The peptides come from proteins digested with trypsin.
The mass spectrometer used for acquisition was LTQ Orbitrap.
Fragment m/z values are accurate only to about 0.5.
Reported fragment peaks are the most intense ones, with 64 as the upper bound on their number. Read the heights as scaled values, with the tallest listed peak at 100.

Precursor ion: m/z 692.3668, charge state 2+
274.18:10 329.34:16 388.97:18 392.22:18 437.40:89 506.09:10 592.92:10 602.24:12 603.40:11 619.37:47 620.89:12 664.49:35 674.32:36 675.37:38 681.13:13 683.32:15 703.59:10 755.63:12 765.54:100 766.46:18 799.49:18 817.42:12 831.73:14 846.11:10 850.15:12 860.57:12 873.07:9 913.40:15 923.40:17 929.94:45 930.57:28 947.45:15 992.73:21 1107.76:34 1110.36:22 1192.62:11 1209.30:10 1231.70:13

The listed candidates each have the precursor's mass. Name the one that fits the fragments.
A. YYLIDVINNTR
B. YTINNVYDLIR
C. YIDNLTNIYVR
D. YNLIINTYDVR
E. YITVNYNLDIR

C, namely YIDNLTNIYVR. b and y ions that find a matching peak: 2 for A, 1 for B, 12 for C, 4 for D and 2 for E.

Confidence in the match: near certain, 99%
Peak labels: y2 (274.18) | y3 (437.40) | y5 (664.49) | y6 (765.54) | y8 (992.73) | y9 (1107.76) | b3 (392.22) | b4 (506.09) | b5 (619.37) | b8 (947.45) | y7-H2O (860.57) | b7-NH3 (817.42) | b8-NH3 (930.57) | b10-NH3 (1192.62) | b5-NH3 or y10-H2O 2+ (602.24) | parent-H2O 2+ (683.32) | y6 isotope (766.46)